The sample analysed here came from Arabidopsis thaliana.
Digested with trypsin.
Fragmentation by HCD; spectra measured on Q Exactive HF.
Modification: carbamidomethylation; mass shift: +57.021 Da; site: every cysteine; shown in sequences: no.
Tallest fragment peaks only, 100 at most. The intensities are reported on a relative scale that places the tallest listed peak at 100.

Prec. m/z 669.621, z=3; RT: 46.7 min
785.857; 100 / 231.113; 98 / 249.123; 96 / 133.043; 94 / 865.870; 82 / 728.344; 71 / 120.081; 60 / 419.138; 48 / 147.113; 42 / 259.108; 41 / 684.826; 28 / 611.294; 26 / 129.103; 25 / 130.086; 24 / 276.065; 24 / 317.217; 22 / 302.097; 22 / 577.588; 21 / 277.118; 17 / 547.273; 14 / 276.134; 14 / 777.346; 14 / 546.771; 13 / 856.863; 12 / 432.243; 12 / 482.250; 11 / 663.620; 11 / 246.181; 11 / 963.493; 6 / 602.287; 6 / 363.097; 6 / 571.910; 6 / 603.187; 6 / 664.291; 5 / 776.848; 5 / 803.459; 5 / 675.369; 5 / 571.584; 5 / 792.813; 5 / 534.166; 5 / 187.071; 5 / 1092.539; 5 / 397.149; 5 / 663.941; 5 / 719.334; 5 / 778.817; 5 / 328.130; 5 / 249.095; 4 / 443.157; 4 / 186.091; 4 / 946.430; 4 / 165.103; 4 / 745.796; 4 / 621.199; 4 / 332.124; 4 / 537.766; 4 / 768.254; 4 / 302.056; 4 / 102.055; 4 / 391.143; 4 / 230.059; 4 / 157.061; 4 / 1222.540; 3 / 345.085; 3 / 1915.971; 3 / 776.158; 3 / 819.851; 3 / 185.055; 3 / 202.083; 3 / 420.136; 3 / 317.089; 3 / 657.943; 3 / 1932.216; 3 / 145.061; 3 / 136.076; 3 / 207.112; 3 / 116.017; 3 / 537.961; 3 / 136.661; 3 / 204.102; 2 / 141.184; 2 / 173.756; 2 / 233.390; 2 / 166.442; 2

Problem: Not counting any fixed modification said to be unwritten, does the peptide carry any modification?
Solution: None.

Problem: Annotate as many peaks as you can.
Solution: y1 +K 147.113; y2 +V 246.181; y3 +A 317.217; y4 +D 432.243; y5 +D 547.273; y6 +K 675.369; y7 +K 803.459; y8 +C 963.493; y8++ 482.250; y9 +E 1092.539; y9++ 546.771; y10++ +E 611.294; y11++ +F 684.826; y12++ +S 728.344; y13++ +D 785.857; y14++ +C 865.870; b2 +EF 277.118; y1-H2O 129.103; y1-NH3 130.086; y9-H2O++ 537.766; y10-H2O++ 602.287; y12-H2O++ 719.334; y13-H2O++ 776.848; y13-NH3++ 777.346; y14-H2O++ 856.863; b2-H2O 259.108; b3-H2O 419.138; b4-H2O 534.166; b5-H2O 621.199; a1 102.055; a2 249.123; prec-H2O+++ 663.620; prec-NH3+++ 663.941; int DA 187.071; int CD 276.065; int DDA 302.097; int CDS-H2O 345.085; int CDS 363.097; imm(F) 120.081; imm(C(cam)) 133.043

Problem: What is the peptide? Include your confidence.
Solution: EFCDSFEECKKDDAVK (99%)

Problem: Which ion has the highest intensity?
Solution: The signal at m/z 785.857 is annotated y13++: the last 13 residues (DSFEECKKDDAVK), charge 2+.

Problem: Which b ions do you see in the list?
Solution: b2.

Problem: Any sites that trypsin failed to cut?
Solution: 2 (after K10 and K11).